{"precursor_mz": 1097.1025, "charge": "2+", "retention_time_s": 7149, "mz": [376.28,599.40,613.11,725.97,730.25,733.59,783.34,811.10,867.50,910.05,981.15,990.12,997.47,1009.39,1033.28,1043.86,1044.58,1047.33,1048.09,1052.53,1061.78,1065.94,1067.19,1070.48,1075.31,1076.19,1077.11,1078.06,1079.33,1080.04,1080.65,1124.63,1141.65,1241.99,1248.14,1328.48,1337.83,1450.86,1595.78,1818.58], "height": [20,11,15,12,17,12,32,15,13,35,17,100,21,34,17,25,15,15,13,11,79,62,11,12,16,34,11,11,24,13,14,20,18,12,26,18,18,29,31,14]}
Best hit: (tmt)-LQQPEAASGVLEYAMK(tmt)
Posterior probability: 60%
Measured neutral mass: 2192.190 Da
Interpreted peaks: y1 (376.28) | b3 (599.40)

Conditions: Organism of origin: Mus musculus. Experimental condition: strain: C57BL/6J background; material: hippocampus; time: postnatal day 20; extract: total proteome (phospho-enrichment flow-through), high-pH reversed-phase fraction; tmt mix: 5 control and 5 Ndr1/2 double knockout hippocampi; fraction: high-pH fraction 4. The protein sample was treated with trypsin for digestion. Note that the data were acquired on Orbitrap Eclipse with CID fragmentation. Expect fragment mass errors of up to 0.5 m/z.